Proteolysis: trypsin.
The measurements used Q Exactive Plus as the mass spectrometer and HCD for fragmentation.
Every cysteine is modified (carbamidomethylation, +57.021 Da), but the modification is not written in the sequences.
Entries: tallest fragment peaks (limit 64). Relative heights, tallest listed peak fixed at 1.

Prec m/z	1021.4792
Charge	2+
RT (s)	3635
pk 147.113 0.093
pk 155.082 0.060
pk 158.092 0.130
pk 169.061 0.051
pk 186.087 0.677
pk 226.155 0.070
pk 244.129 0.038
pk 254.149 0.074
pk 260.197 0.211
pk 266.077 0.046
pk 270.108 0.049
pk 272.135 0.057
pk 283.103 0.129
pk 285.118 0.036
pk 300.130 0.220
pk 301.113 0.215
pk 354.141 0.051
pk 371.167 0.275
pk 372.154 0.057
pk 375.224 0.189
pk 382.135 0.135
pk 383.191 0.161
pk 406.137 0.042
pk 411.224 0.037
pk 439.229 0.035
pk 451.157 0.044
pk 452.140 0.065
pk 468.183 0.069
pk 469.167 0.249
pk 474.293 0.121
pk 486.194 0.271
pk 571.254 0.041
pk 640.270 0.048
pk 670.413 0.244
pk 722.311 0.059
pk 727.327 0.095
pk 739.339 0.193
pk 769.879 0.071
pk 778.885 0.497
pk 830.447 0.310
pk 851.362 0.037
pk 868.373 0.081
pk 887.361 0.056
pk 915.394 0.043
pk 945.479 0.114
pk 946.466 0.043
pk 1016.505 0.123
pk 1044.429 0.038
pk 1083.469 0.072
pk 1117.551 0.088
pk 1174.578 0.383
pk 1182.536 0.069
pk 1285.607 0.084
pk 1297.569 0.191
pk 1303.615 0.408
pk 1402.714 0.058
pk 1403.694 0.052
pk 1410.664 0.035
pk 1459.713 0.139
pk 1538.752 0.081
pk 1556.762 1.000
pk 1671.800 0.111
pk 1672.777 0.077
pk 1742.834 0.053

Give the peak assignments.
147.113 = y1 +K, 260.197 = y2 +L, 375.224 = y3 +D, 474.293 = y4 +V, 670.413 = y6 +PV, 830.447 = y7 +C, 945.479 = y8 +D, 1016.505 = y9 +A, 1117.551 = y10 +T, 1174.578 = y11 +G, 1303.615 = y12 +E, 1459.713 = y14 +GV, 1556.762 = y15 +P, 778.885 = y15(2+), 1671.800 = y16 +D, 1742.834 = y17 +A, 186.087 = b2 +NA, 300.130 = b3 +N, 371.167 = b4 +A, 486.194 = b5 +D, 640.270 = b7 +PG, 739.339 = b8 +V, 868.373 = b9 +E, 1285.607 = y12-H2O, 1538.752 = y15-H2O, 769.879 = y15-H2O(2+), 169.061 = b2-NH3, 283.103 = b3-NH3, 354.141 = b4-NH3, 468.183 = b5-H2O, 469.167 = b5-NH3, 722.311 = b8-NH3, 158.092 = a2, 272.135 = a3, 155.082 = internal PG, 254.149 = internal PGV, 270.108 = internal DPG, 301.113 = internal NAD, 372.154 = internal ANAD, 383.191 = internal PGVE, 411.224 = internal PVVD

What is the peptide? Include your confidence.
NANADPGVEGTADCPVVDLK
Assignment confidence: high
Not ruled out: none found

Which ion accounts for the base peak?
Peak at m/z 1556.762, assigned y15: the last 15 residues (PGVEGTADCPVVDLK), charge 1+.

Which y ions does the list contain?
y1, y2, y3, y4, y6, y7, y8, y9, y10, y11, y12, y14, y15, y16 and y17.

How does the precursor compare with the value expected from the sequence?
The computed m/z is 1021.4784; the error is therefore +0.8 ppm.